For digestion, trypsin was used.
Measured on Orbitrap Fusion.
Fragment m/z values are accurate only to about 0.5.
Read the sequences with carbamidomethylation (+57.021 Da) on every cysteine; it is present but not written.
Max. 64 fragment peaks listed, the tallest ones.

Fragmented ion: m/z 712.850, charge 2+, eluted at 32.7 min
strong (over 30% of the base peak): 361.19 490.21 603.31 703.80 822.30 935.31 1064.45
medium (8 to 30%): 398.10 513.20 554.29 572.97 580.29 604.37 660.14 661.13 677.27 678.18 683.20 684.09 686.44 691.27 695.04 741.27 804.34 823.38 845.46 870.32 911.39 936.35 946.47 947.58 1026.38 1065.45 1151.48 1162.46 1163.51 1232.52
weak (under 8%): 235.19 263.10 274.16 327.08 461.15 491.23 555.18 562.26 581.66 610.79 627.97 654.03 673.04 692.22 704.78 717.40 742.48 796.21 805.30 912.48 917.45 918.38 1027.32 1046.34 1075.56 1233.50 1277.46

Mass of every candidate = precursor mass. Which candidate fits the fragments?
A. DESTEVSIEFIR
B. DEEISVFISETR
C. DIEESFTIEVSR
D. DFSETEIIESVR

The answer is D, DFSETEIIESVR. Match counts for b and y ions: 3 for A, 1 for B, 8 for C and 15 for D.

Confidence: 99%
Interpreted peaks: a2 at 235.19, b2 at 263.10, y2 at 274.16, y3 at 361.19, b4-H2O at 461.15, y4 at 490.21, y4 iso1 at 491.23, b5-H2O at 562.26, y10-H2O++ at 572.97, b5 at 580.29, y5 at 603.31, y5 iso1 at 604.37, b6-H2O at 691.27, precursor-H2O++ at 703.80, b7-H2O at 804.34, b7 at 822.30, b7 iso1 at 823.38, y7 at 845.46, b8-H2O at 917.45, b8-NH3 at 918.38, b8 at 935.31, b8 iso1 at 936.35, y8 at 946.47, y8 iso1 at 947.58, b9-H2O at 1046.34, b9 at 1064.45, b9 iso1 at 1065.45, y9 at 1075.56, b10 at 1151.48, y10 at 1162.46, y10 iso1 at 1163.51, b11-H2O at 1232.52, b11-H2O iso1 at 1233.50